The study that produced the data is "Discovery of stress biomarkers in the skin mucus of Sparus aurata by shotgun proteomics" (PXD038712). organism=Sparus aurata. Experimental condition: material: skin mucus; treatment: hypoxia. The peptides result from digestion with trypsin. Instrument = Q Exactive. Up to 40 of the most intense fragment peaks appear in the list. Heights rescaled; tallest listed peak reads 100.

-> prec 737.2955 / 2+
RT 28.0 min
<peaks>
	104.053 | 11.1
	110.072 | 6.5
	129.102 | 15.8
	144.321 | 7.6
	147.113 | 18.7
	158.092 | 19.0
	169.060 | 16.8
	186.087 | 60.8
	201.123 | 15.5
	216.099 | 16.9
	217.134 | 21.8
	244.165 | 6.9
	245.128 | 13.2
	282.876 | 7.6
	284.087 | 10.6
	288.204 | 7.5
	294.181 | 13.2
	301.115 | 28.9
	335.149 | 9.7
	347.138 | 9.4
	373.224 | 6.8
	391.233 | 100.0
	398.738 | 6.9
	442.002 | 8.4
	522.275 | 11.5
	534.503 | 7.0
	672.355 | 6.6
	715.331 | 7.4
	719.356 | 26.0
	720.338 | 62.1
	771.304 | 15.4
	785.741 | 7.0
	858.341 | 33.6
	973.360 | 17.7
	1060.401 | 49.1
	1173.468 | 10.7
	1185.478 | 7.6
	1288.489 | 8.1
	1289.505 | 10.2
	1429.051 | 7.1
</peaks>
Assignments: 335.149 -> y(2), 771.304 -> y(6), 858.341 -> y(7), 973.360 -> y(8), 1060.401 -> y(9), 1173.468 -> y(10), 1288.489 -> y(11), 186.087 -> b(2), 301.115 -> b(3), 169.060 -> b(2)-NH3, 284.087 -> b(3)-NH3, 158.092 -> a(2)
Call: NADISDSGSYEC(cam)R
ID confidence: 0.99
Calculated mass: 1472.5838 Da
Error: -5.0 ppm
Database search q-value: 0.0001
Neutral mass: 1472.576 Da